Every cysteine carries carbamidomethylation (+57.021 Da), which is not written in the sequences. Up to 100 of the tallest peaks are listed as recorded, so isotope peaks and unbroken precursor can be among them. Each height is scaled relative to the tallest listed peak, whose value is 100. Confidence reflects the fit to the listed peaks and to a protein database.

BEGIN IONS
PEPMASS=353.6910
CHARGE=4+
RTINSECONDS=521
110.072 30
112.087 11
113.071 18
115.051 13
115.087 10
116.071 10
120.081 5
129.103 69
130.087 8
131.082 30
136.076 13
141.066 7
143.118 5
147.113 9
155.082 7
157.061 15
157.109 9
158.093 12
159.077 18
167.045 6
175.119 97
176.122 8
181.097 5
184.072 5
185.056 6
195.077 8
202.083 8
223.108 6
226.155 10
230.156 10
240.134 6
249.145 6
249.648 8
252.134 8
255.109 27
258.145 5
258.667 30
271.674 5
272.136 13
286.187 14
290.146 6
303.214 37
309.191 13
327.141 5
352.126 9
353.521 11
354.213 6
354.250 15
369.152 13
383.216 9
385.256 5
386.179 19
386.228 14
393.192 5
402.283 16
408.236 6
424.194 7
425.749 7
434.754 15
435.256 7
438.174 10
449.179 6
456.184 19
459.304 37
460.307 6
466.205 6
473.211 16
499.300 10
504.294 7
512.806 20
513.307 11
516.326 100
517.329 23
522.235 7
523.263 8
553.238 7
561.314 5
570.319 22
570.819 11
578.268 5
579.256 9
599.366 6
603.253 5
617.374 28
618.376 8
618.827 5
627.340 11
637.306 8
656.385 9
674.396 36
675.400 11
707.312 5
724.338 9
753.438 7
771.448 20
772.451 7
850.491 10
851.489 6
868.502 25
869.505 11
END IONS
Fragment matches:
m/z 175.119: y1 +R
m/z 303.214: y2 +K
m/z 402.283: y3 +V
m/z 459.304: y4 +G
m/z 230.156: y4²⁺
m/z 516.326: y5 +G
m/z 258.667: y5²⁺
m/z 617.374: y6 +T
m/z 309.191: y6²⁺
m/z 674.396: y7 +G
m/z 771.448: y8 +P
m/z 386.228: y8²⁺
m/z 868.502: y9 +P
m/z 434.754: y9²⁺
m/z 512.806: y10²⁺ +R
m/z 570.319: y11²⁺ +D
m/z 627.340: y12²⁺ +N
m/z 159.077: b2 +AS
m/z 157.109: y1-H2O
m/z 158.093: y1-NH3
m/z 286.187: y2-NH3
m/z 385.256: y3-NH3
m/z 499.300: y5-NH3
m/z 599.366: y6-H2O
m/z 656.385: y7-H2O
m/z 753.438: y8-H2O
m/z 850.491: y9-H2O
m/z 425.749: y9-H2O²⁺
m/z 504.294: y10-NH3²⁺
m/z 561.314: y11-H2O²⁺
m/z 618.827: y12-NH3²⁺
m/z 141.066: b2-H2O
m/z 255.109: b3-H2O
m/z 131.082: a2
m/z 115.051: internal-GG
m/z 155.082: internal-PG
m/z 184.072: internal-SN-H2O
m/z 202.083: internal-SN
m/z 252.134: internal-PPG
m/z 272.136: internal-DR
m/z 386.179: internal-NDR
m/z 408.236: internal-RPPG
m/z 473.211: internal-SNDR
m/z 112.087: imm. R-NH3
m/z 176.122: y1+i
m/z 435.256: y9²⁺+i
m/z 460.307: y4+i
m/z 513.307: y10²⁺+i
m/z 517.329: y5+i
m/z 570.819: y11²⁺+i
m/z 618.376: y6+i
m/z 675.400: y7+i
m/z 772.451: y8+i
m/z 851.489: y9-H2O+i
m/z 869.505: y9+i
Match: ASNDRPPGTGGVKR, 0.99
Theoretical neutral mass: 1410.7328 Da
Precursor error: +1.5 ppm
Intensity explained: 67%
Bond coverage: 12 of 13
Taxon: Mus musculus
Observed mass: 1410.735 Da

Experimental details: The sample was sourced from Mus musculus. Sample conditions: strain: C57BL/6J; material: isolated lung alveolar type 2 cells; genotype: wild type (WT/CreERT). Digest: trypsin. Note that the data were acquired on Q Exactive HF with HCD fragmentation.